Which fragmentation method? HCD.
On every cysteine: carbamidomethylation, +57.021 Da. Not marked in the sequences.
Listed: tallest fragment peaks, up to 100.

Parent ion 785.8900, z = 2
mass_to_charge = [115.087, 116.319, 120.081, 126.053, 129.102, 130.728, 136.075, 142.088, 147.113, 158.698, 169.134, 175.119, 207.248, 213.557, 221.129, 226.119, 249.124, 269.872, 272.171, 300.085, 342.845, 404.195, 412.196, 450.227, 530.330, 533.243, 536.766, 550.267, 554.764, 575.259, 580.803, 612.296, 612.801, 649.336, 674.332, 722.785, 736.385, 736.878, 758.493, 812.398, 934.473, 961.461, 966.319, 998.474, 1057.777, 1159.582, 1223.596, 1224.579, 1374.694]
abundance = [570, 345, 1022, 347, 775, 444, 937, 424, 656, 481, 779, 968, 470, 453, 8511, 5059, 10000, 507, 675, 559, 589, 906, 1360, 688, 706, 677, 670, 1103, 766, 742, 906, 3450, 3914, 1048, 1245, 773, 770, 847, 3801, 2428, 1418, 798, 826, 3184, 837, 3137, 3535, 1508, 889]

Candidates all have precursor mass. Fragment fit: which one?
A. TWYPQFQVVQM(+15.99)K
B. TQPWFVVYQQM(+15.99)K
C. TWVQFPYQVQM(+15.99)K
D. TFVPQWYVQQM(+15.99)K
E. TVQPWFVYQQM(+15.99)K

Answer: D
Tally of matched b and y ions: 1 for A, 3 for B, 3 for C, 8 for D and 3 for E.

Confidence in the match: firm, 99%
Labelled peaks:
y1	147.113
y4	550.267
y5	649.336
y6	812.398
y7	998.474
y9	1223.596
y9²⁺	612.296
b2	249.124
y1-H2O	129.102
y3-H2O	404.195
y4-NH3	533.243
y7-CH4SO	934.473
a2	221.129
internal PQ	226.119
internal PQW	412.196
internal PQWY	575.259
internal PQWYV	674.332
immonium F	120.081
immonium Y	136.075
y9²⁺ iso1	612.801